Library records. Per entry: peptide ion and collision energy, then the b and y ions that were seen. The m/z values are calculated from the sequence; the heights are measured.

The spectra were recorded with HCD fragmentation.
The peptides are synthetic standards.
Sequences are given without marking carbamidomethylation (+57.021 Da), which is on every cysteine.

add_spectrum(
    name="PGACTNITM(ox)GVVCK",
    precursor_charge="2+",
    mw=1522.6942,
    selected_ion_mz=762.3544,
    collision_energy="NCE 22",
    ms2={
    147.113: (21, "y1"),
    155.081: (9, "b2"),
    226.119: (23, "b3"),
    307.143: (89, "y2"),
    386.149: (29, "b4"),
    406.212: (76, "y3"),
    487.197: (20, "b5"),
    562.302: (31, "y5"),
    601.240: (18, "b6"),
    649.799: (13, "y11++"),
    685.317: (22, "y12++"),
    709.337: (24, "y6"),
    713.828: (17, "y13++"),
    714.324: (63, "b7"),
    810.385: (100, "y7"),
    815.372: (12, "b8"),
    923.469: (25, "y8"),
    962.407: (18, "b9"),
    1019.428: (12, "b10"),
    1037.512: (40, "y9"),
    1118.497: (64, "b11"),
    1138.559: (41, "y10"),
    1217.565: (59, "b12"),
    1298.590: (25, "y11"),
    1369.627: (7, "y12"),
    1377.596: (11, "b13")
}
)

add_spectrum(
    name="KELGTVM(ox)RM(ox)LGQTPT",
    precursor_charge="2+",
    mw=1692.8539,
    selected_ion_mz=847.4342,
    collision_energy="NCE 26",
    ms2={
    217.118: (68, "y2"),
    258.145: (7, "b2"),
    318.166: (21, "y3"),
    371.229: (6, "b3"),
    529.298: (6, "b5"),
    596.315: (5, "b10++"),
    616.330: (6, "y6"),
    624.826: (5, "b11++"),
    628.366: (4, "b6"),
    688.855: (27, "b12++"),
    718.865: (4, "y13++"),
    739.379: (100, "b13++"),
    787.905: (10, "b14++"),
    1066.502: (5, "y9"),
    1165.570: (4, "y10"),
    1191.622: (6, "b10"),
    1323.640: (4, "y12"),
    1376.703: (7, "b12")
}
)

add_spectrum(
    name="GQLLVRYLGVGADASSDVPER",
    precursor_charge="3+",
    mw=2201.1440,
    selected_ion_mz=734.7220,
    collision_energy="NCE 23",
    ms2={
    175.119: (5, "y1"),
    186.087: (32, "b2"),
    299.171: (23, "b3"),
    304.162: (2, "y2"),
    395.190: (4, "y7++"),
    401.214: (75, "y3"),
    412.255: (8, "b4"),
    415.748: (2, "b7++"),
    472.290: (4, "b8++"),
    500.283: (27, "y4"),
    500.801: (8, "b9++"),
    511.324: (4, "b5"),
    550.335: (22, "b10++"),
    552.252: (6, "y11++"),
    578.846: (14, "b11++"),
    601.786: (5, "y12++"),
    614.364: (9, "b12++"),
    615.310: (31, "y5"),
    630.297: (7, "y13++"),
    667.425: (7, "b6"),
    671.878: (25, "b13++"),
    702.342: (70, "y6"),
    707.396: (24, "b14++"),
    750.912: (10, "b15++"),
    789.374: (100, "y7"),
    794.428: (3, "b16++"),
    830.488: (8, "b7"),
    846.421: (14, "y16++"),
    851.942: (10, "b17++"),
    860.411: (38, "y8"),
    895.955: (28, "y17++"),
    901.476: (9, "b18++"),
    943.572: (32, "b8"),
    952.497: (25, "y18++"),
    975.438: (48, "y9"),
    1000.594: (27, "b9"),
    1009.039: (25, "y19++"),
    1046.475: (11, "y10"),
    1099.662: (33, "b10"),
    1103.496: (37, "y11"),
    1156.684: (6, "b11"),
    1227.721: (6, "b12"),
    1259.586: (11, "y13"),
    1342.748: (4, "b13")
}
)